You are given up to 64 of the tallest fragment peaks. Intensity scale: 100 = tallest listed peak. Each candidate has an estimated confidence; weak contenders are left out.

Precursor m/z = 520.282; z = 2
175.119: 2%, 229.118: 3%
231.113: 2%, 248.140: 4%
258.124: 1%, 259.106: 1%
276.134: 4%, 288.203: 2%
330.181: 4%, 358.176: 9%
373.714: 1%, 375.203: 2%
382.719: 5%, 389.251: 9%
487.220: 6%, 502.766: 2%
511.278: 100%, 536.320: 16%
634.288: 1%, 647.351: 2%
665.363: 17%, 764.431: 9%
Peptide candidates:
1. QFVEFTIR - near certain, 99%
Intensity explained: 96%
Matched peaks: 175.119 is y1, 288.203 is y2, 389.251 is y3, 536.320 is y4, 665.363 is y5, 764.431 is y6, 382.719 is y6++, 276.134 is b2, 375.203 is b3, 647.351 is y5-H2O, 373.714 is y6-H2O++, 258.124 is b2-H2O, 259.106 is b2-NH3, 358.176 is b3-NH3, 487.220 is b4-NH3, 634.288 is b5-NH3, 248.140 is a2, 511.278 is p-H2O++, 229.118 is internal VE

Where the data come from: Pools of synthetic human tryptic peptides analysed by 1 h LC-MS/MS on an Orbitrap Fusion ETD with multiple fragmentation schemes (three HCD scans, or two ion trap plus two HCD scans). Which fragmentation method? HCD. Sample: chemically synthesised peptides.